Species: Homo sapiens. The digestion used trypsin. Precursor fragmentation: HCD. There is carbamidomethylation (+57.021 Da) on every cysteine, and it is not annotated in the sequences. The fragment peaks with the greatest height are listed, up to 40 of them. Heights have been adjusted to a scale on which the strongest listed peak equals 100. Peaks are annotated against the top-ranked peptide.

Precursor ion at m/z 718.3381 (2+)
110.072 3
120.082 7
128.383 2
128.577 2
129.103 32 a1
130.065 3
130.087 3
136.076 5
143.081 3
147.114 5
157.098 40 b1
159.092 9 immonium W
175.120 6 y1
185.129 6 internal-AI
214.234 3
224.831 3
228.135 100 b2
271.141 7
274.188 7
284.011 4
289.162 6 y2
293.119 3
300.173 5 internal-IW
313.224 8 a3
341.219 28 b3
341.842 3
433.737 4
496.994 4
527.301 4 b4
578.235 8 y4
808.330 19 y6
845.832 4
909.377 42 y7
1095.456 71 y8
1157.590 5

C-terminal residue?
R (arginine).

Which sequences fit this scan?
[+43.0058]-IAIWTTECENR [high]

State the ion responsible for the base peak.
The peak at m/z 228.135 is b2: the first 2 residues (IA), charge 1+.

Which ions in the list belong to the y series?
y1, y2, y4, y6, y7 and y8.

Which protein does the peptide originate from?
Eukaryotic translation initiation factor 4E (EIF4E, P06730), residues 163 to 173.